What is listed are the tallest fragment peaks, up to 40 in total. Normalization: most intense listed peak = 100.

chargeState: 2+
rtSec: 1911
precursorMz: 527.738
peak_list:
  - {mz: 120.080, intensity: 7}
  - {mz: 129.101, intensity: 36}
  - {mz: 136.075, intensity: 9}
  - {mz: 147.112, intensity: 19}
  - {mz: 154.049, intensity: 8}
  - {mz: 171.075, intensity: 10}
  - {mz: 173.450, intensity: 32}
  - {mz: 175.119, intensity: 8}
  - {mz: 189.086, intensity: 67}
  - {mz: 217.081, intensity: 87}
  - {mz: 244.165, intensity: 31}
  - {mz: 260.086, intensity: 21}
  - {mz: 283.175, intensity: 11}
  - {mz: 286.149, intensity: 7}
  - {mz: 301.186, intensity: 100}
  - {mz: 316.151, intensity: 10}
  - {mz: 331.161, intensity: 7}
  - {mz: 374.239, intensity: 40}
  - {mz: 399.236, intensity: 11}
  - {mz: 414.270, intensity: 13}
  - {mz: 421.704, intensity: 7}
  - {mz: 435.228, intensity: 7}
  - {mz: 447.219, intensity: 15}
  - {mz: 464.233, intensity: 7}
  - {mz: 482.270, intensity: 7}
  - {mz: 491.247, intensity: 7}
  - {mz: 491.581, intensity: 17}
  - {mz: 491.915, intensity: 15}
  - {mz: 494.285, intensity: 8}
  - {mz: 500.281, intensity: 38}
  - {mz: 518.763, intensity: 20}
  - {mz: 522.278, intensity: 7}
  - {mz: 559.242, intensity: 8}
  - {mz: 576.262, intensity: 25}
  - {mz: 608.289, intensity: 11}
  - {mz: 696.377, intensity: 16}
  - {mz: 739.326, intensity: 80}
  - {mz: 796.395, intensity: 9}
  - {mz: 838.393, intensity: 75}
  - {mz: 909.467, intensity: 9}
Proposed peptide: SEVYENGEK
How sure: 99%
Close rivals: none
PTMs: none
Theoretical neutral mass: 1053.4615 Da
Matched intensity: 47%
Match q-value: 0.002
Protein: Carboxyl transferase domain protein (CLOSTASPAR_05439, C0D841)
Protein positions: 294-302
Precursor neutral mass: 1053.461 Da
Order not fixed by the main ion series: S1-E2, N6-E8
What each peak is: 147.112 = y1; 447.219 = y4; 576.262 = y5; 739.326 = y6; 838.393 = y7; 217.081 = b2; 316.151 = b3; 129.101 = y1-18; 559.242 = y5-17; 189.086 = a2; 136.075 = immonium Y

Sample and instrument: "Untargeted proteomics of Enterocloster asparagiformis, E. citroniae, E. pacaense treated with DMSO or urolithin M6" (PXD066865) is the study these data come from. Sample details: material: cell lysate; treatment: vehicle (DMSO); time: 4 h. Proteolysis: trypsin. The peptides were measured on Orbitrap Fusion.